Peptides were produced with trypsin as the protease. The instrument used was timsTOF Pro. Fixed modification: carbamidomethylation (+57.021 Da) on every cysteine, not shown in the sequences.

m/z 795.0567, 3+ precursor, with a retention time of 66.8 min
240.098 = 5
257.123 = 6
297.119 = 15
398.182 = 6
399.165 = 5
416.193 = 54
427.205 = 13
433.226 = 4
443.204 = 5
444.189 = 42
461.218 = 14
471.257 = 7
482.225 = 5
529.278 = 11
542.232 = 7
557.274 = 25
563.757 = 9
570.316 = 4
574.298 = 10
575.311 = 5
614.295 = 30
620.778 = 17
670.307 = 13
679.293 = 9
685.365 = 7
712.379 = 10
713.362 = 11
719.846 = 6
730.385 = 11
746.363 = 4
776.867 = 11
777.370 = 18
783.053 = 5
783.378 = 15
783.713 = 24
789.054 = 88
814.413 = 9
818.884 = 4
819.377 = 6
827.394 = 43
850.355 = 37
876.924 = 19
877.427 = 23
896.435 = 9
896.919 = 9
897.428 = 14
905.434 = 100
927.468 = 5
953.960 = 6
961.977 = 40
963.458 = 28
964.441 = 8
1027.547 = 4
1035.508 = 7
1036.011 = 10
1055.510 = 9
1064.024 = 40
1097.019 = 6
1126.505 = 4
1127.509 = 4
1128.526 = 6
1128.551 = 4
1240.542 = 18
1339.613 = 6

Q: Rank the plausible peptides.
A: QQGFLGVTNVVNYIGNHDHDR [firm, 99%]

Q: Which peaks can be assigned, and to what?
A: 240.098 is b2-NH3+, 257.123 is b2+, 297.119 is b3-NH3+, 427.205 is y3+, 443.204 is b4-H2O+, 444.189 is b4-NH3+, 461.218 is b4+, 482.225 is y8++, 542.232 is y4+, 557.274 is b5-NH3+, 563.757 is y9++, 574.298 is b5+, 614.295 is b6-NH3+, 620.778 is y10++, 670.307 is y11++, 679.293 is y5+, 712.379 is b7-H2O+, 713.362 is b7-NH3+, 719.846 is y12++, 730.385 is b7+, 776.867 is y13++, 777.370 is y13++ isotope, 789.054 is p-H2O+++, 814.413 is b8-NH3+, 818.884 is y14-NH3++, 827.394 is y14++, 850.355 is y7+, 876.924 is y15++, 877.427 is y15++ isotope, 896.435 is y16-H2O++, 896.919 is y16-NH3++, 897.428 is y16-NH3++ isotope, 905.434 is y16++, 927.468 is b9-H2O+, 961.977 is y17++, 1035.508 is y18++, 1036.011 is y18++ isotope, 1055.510 is y19-NH3++, 1064.024 is y19++, 1126.505 is y9+, 1127.509 is y9+ isotope, 1240.542 is y10+, 1339.613 is y11+